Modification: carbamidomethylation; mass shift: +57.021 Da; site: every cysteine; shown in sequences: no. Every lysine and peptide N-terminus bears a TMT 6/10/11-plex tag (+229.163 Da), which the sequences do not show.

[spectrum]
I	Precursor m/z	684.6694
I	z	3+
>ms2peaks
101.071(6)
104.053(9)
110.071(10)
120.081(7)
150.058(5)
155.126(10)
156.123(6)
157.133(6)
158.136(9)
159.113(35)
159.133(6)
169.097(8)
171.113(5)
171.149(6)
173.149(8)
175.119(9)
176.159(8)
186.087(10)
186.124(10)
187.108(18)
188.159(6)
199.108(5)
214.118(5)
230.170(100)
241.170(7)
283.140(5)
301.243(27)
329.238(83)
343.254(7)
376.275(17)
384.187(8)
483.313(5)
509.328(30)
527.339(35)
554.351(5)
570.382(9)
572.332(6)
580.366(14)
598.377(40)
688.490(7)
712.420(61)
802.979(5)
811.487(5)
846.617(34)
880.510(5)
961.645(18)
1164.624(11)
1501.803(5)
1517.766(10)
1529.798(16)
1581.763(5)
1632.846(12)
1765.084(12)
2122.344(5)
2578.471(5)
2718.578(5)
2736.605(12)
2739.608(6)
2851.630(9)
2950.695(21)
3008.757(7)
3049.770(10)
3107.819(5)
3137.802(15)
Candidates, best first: {"LLEGEESRLESGMQNM": "speculative"}
Neutral mass: 2050.986 Da
Peaks accounted for: 150.06 y_1, 343.25 b_1, 1529.80 b_12, 1501.80 a_12, 101.07 imm. Q, 104.05 imm. M, 230.17 whole tag

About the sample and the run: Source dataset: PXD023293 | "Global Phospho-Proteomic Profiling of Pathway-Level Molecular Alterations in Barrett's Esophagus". Source organism: Homo sapiens. Recorded for this sample: material: esophageal biopsy; multiplexed: Barrett's esophagus, paired adjacent normal and non-Barrett's control biopsies. Digestion enzyme: trypsin. Data acquired on Q Exactive HF-X. The peak lists were processed by MaxQuant, which moves fragments of known charge to their 1+ m/z.